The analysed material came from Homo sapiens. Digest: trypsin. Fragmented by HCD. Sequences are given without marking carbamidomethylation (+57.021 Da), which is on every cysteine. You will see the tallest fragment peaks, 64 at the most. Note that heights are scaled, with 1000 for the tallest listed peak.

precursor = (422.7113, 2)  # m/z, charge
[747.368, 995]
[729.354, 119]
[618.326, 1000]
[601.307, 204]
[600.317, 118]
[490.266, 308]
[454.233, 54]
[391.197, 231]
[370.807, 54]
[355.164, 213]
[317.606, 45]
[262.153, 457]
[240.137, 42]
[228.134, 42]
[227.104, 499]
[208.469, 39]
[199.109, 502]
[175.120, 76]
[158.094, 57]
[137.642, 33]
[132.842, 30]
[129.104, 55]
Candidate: PEQVESR
Posterior probability: 99%
Formula: C34H57N11O14; Error: -0.7 ppm; Cleavages seen: 6 of 6; Protein: Perilipin-3 (PLIN3, O60664); Precursor neutral mass: 843.408 Da; Order not shown by the fragments: none
Peak annotations: 175.120 y_1+, 262.153 y_2+, 391.197 y_3+, 490.266 y_4+, 618.326 y_5+, 747.368 y_6+, 227.104 b_2+, 355.164 b_3+, 454.233 b_4+, 158.094 y_1-NH3+, 600.317 y_5-H2O+, 729.354 y_6-H2O+, 199.109 a_2+, 228.134 internal QV